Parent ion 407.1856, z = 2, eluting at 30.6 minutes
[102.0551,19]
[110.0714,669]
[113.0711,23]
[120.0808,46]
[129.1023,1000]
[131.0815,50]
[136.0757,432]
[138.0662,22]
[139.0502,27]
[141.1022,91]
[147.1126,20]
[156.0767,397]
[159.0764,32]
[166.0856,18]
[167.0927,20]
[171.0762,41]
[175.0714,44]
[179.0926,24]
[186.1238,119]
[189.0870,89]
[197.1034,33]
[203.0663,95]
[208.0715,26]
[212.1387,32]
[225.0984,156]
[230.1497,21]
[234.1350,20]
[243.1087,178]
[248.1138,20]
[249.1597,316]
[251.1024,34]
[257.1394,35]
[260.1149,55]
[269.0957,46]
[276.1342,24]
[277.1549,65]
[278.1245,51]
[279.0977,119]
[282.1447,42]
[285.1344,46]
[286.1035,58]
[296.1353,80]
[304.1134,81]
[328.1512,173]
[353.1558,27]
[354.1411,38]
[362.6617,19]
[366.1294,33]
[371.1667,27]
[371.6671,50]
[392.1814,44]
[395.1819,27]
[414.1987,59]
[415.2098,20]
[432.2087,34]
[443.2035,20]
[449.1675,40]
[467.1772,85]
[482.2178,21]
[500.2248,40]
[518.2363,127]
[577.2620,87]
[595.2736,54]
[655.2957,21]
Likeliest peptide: ASHFQSH
Reliability: 0.99
Precursor mass error: +0.1 ppm; Matched intensity: 38%; Cleavages seen: 6 of 6; Source protein: Filaggrin-2 (FLG2, Q5D862); Specificity: one end was not made by the enzyme
Identified fragments:
y_1	156.08
y_2	243.11
y_3	371.17
y_4	518.24
y_5	655.30
y_5^2	328.15
y_6^2	371.67
b_2	159.08
b_3	296.14
b_4	443.20
y_1-H2O	138.07
y_2-H2O	225.10
y_3-H2O	353.16
y_3-NH3	354.14
y_4-H2O	500.22
y_6-H2O^2	362.66
b_3-H2O	278.12
a_2	131.08
a_4	415.21
H immonium	110.07
F immonium	120.08

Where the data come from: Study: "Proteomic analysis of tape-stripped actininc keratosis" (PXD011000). Sample source (organism): Homo sapiens. Enzyme: trypsin. MS2 spectra: HCD, acquired on Q Exactive.